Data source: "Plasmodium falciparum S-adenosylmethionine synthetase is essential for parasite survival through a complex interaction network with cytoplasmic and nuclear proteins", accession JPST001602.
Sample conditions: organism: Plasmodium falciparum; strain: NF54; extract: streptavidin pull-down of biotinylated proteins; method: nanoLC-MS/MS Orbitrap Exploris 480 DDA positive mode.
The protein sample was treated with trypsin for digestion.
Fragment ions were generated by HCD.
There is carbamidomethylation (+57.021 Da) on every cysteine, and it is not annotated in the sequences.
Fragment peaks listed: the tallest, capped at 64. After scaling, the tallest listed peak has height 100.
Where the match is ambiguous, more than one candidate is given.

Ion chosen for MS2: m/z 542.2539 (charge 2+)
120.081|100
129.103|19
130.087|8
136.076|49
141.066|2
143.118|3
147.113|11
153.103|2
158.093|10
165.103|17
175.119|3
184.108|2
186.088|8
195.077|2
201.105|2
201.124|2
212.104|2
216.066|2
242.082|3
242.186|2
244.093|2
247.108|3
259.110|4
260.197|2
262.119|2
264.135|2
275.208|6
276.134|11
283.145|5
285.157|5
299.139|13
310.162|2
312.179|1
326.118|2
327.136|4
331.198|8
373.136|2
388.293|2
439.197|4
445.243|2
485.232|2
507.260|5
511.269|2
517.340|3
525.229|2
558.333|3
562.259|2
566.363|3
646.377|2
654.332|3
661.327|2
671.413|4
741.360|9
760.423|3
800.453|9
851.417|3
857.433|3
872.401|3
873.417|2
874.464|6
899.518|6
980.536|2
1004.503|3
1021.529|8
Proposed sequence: NPMSFSCIK (99%)
Molecular formula: C46H74N12O14S2
Calculated monoisotopic mass: 1082.4889 Da
Explained intensity: 41%
Bonds covered: 7 of 8
Precursor neutral mass: 1082.493 Da
Ions assigned: y1 = 147.113; y2 = 260.197; y4 = 507.260; y5 = 654.332; y6 = 741.360; y7 = 872.401; y8^2 = 485.232; b2 = 212.104; y1-18 = 129.103; y1-17 = 130.087; y2-18 = 242.186; b2-17 = 195.077; b3-17 = 326.118; a2 = 184.108; imm. F = 120.081
Looks chimeric with: NAVELLNPSK (2+, m/z 542.80): b2 = 186.088; b3 = 285.157; y3 = 331.198; y4 = 445.243; y6 = 671.413; y7 = 800.453; y8 = 899.518